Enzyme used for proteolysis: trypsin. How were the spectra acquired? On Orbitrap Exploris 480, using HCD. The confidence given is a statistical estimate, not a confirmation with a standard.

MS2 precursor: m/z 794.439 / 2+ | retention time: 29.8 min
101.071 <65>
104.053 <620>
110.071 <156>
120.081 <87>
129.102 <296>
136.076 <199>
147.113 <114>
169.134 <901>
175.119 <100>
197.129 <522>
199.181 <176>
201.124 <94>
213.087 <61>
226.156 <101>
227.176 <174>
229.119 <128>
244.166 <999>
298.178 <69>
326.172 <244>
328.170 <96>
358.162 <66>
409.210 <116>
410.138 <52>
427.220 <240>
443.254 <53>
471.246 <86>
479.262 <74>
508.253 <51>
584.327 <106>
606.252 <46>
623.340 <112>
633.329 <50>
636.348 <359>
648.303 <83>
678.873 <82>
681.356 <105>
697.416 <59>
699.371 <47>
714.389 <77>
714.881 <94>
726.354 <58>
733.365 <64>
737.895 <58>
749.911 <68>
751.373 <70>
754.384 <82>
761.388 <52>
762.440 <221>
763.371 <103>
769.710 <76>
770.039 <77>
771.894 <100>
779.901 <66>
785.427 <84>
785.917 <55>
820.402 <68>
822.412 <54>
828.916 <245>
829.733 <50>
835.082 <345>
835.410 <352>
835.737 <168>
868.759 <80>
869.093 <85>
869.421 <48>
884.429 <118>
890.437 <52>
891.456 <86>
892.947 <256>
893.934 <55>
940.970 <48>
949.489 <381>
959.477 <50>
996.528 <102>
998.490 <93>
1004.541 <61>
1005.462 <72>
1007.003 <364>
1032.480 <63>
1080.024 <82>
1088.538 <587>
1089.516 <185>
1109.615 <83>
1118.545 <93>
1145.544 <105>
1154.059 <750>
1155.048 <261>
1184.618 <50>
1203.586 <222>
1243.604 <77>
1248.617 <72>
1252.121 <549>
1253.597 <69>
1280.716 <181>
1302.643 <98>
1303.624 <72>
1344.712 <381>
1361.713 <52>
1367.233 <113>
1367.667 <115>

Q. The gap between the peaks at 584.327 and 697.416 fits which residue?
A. Spacing 113.089 -> leucine or isoleucine (L/I), residue mass 113.084.

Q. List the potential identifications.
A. LLLDELKSM[+15.9949]GIDPK, high

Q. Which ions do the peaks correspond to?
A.
| m/z | ion |
|---|---|
| 244.166 | y2 |
| 104.053 | immonium M |
| 1344.712 | b12 |
| 129.102 | y1-H2O |
| 326.172 | internal IDP |
| 762.440 | parent-CH4SO 2+ |
| 1280.716 | b12-CH4SO |
| 199.181 | a2 |
| 227.176 | b2 |
| 147.113 | y1 |
| 584.327 | b5 |
| 681.356 | y12 2+ |
| 763.371 | y7 |
| 226.156 | y2-H2O |
| 471.246 | internal LLDE |
| 891.456 | y8 |
| 785.427 | parent-H2O 2+ |
| 1248.617 | y11 |
| 358.162 | internal LDE |
| 1004.541 | y9 |
| 697.416 | b6 |
| 737.895 | y13 2+ |
| 785.917 | parent-NH3 2+ |
| 1361.713 | y12 |
| 1184.618 | y11-CH4SO |
| 699.371 | y7-CH4SO |
Probable co-eluting peptide: GGMPVETPVMYDLQNNAIREHADKFGER (4+), giving y1 175.119, y4 508.253, y5 636.348, y6 751.373, y7 822.412, y8 959.477